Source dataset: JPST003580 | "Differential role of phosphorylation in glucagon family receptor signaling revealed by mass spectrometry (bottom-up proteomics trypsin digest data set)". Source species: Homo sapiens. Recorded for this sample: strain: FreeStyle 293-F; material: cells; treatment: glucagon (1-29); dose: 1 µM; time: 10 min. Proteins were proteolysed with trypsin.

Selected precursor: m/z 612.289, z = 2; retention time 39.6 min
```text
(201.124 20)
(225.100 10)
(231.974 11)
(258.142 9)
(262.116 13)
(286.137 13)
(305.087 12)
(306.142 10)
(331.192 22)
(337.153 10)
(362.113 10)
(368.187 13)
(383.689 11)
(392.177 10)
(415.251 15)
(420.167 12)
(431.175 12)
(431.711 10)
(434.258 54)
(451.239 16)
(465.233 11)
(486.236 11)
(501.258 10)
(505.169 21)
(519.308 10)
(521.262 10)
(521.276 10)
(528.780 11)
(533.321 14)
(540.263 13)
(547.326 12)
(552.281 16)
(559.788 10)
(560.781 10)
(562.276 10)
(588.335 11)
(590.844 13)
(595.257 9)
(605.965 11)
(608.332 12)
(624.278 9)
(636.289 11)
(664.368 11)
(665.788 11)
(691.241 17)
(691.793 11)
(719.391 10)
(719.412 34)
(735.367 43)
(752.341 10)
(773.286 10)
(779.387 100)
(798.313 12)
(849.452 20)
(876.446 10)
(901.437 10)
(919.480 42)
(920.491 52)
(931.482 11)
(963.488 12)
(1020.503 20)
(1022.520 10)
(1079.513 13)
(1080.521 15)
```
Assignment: (+57.02)-SC(+57.02)AEWVSLSK
Estimated probability: 0.80
Matched peaks: 305.087 b2, 434.258 y4, 451.239 y8-H2O^2+, 505.169 b4, 533.321 y5, 540.263 y9^2+, 691.241 b5, 719.412 y6, 919.480 y8, 1079.513 y9, 1080.521 y9 13C